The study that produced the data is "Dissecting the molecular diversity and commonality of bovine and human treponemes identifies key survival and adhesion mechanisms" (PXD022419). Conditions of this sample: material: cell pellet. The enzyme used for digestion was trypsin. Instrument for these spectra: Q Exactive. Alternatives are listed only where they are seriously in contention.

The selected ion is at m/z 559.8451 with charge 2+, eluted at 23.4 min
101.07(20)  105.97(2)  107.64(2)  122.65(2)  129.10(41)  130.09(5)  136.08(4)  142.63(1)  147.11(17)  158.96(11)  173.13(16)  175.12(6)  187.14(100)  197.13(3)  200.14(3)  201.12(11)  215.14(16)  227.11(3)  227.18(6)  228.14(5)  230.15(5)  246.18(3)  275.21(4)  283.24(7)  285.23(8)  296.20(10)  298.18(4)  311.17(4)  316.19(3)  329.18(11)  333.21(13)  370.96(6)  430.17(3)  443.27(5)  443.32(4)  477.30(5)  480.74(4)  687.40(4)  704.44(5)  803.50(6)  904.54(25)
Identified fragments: 187.14 a2, 129.10 y1-H2O, 904.54 y8, 101.07 imm Q, 147.11 y1, 173.13 int(TV-CO), 215.14 b2, 329.18 int(TVQ), 201.12 int(TV), 803.50 y7, 704.44 y6, 230.15 int(TK), 477.30 y4, 130.09 y1-NH3, 228.14 int(VQ), 687.40 y6-NH3, 298.18 b3-H2O, 275.21 y2, 311.17 int(TVQ-H2O), 197.13 b2-H2O, 316.19 b3, 200.14 int(VQ-CO)
Top hit: TITVQVTTKK
Estimated confidence: firm
PTMs: none
Theoretical neutral mass: 1117.6707 Da
Precursor error: +4.4 ppm
Source protein: Small ribosomal subunit protein uS17 (rpsQ, A0A0B7H043)
Location: 27-36
Order taken from the database: T1-I2, Q5-V6